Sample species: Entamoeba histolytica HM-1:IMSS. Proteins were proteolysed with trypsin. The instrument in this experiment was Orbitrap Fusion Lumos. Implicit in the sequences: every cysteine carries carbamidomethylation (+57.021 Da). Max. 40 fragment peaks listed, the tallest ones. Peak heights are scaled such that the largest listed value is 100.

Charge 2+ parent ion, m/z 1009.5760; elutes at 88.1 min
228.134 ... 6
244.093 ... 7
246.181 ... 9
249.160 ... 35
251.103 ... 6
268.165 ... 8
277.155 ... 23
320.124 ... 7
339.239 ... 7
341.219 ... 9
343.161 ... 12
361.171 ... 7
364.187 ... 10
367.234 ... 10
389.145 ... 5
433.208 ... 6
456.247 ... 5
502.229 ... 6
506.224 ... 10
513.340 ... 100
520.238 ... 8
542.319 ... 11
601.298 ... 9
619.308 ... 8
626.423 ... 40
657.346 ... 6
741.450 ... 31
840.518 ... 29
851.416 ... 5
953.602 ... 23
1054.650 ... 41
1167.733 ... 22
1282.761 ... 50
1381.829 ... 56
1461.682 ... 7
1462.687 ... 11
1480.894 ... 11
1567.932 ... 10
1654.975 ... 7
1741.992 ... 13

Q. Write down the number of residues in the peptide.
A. Length: 19 residues.

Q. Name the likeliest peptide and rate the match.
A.
  IYSSSVVDLTLVDLPGLVK | 0.99

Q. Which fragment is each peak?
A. 246.18 -> y2+ | 513.34 -> y5+ | 626.42 -> y6+ | 741.45 -> y7+ | 840.52 -> y8+ | 953.60 -> y9+ | 1054.65 -> y10+ | 1167.73 -> y11+ | 1282.76 -> y12+ | 1381.83 -> y13+ | 1480.89 -> y14+ | 1567.93 -> y15+ | 1654.98 -> y16+ | 1741.99 -> y17+ | 277.16 -> b2+ | 364.19 -> b3+ | 851.42 -> b8+ | 433.21 -> b4-H2O+ | 520.24 -> b5-H2O+ | 619.31 -> b6-H2O+ | 249.16 -> a2+ | 251.10 -> int. YS | 268.17 -> int. LPG | 361.17 -> int. SSSV | 367.23 -> int. PGLV

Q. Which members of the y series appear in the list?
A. y2, y5, y6, y7, y8, y9, y10, y11, y12, y13, y14, y15, y16 and y17.

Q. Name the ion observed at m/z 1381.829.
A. Identity of m/z 1381.829: y13+ - the last 13 residues (VDLTLVDLPGLVK), charge 1+.

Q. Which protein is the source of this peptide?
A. Dynamin-like protein (EHI_052740, C4M3R5), residues 120 to 138.